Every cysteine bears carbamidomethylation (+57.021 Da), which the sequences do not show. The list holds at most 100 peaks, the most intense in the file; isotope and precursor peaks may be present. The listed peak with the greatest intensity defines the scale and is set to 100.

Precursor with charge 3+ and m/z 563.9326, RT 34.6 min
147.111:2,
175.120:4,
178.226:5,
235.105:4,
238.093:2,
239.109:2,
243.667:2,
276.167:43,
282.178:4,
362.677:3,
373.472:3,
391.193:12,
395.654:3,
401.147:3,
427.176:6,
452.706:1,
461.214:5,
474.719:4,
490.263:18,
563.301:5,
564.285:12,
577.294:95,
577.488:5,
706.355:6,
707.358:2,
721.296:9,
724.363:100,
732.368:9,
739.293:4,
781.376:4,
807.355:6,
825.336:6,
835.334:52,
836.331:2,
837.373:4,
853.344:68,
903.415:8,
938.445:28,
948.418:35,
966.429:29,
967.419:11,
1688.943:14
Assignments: 724.36 y6 | 577.29 y5 | 853.34 b8 | 835.33 b8-H2O | 276.17 y2 | 948.42 b9-H2O | 966.43 b9 | 490.26 y4 | 391.19 y3 | 721.30 b7-H2O | 706.36 y6-H2O | 427.18 b8++ | 175.12 y1 | 707.36 y6-H2O isotope | 836.33 b8-H2O isotope
Candidate sequences:
  EGQTHADNIFSVDTR, 99%
Intensity explained: 75%
Order taken from the database: E1-N8

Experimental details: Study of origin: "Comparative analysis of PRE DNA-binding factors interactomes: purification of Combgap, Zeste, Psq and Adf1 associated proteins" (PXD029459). Sample species: Drosophila melanogaster. S2 nuclear extract immunoprecipitated with antibody-coupled protein A Sepharose, SDS elution, TCA precipitation, SDC reduction/alkylation, trypsin digestion, SDB-RPS StageTip cleanup; nanoLC C18 reverse phase, Orbitrap Fusion Lumos, DDA with HCD. enzyme=trypsin. Spectra were acquired on Orbitrap Fusion Lumos.